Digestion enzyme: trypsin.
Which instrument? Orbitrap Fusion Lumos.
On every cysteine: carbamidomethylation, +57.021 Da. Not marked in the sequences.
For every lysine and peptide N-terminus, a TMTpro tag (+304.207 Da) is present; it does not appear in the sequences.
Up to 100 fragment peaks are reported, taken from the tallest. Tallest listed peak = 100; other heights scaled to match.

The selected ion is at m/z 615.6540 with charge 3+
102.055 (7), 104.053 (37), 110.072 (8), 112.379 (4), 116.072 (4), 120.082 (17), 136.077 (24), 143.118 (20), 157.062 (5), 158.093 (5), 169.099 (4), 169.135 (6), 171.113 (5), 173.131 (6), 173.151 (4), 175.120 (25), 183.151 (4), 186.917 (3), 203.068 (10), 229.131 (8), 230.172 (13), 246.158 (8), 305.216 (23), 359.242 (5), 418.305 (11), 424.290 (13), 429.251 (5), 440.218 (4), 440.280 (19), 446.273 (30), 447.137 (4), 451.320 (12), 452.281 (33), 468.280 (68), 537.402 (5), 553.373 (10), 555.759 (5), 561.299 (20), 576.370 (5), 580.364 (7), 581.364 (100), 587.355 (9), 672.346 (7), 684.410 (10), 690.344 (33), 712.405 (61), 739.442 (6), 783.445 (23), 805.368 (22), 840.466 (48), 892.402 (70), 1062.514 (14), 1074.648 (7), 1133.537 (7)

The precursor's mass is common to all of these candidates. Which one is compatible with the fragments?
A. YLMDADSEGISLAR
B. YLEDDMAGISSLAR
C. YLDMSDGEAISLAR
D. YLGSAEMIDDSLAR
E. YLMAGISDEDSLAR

Final answer: E, YLMAGISDEDSLAR. Counting the matched b and y ions gives 8 for A, 6 for B, 6 for C, 7 for D and 15 for E.

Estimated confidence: 99%
Fragment matches: 175.120 y(1), 246.158 y(2), 359.242 y(3), 446.273 y(4), 561.299 y(5), 690.344 y(6), 805.368 y(7), 892.402 y(8), 1062.514 y(10), 1133.537 y(11), 468.280 b(1), 581.364 b(2), 712.405 b(3), 783.445 b(4), 840.466 b(5), 158.093 y(1)-NH3, 229.131 y(2)-NH3, 429.251 y(4)-NH3, 440.280 a(1), 553.373 a(2), 684.410 a(3), 143.118 GI-CO internal, 171.113 GI internal, 203.068 SD internal, 447.137 SDED internal, 102.055 E immonium, 104.053 M immonium, 136.077 Y immonium, 305.216 intact tag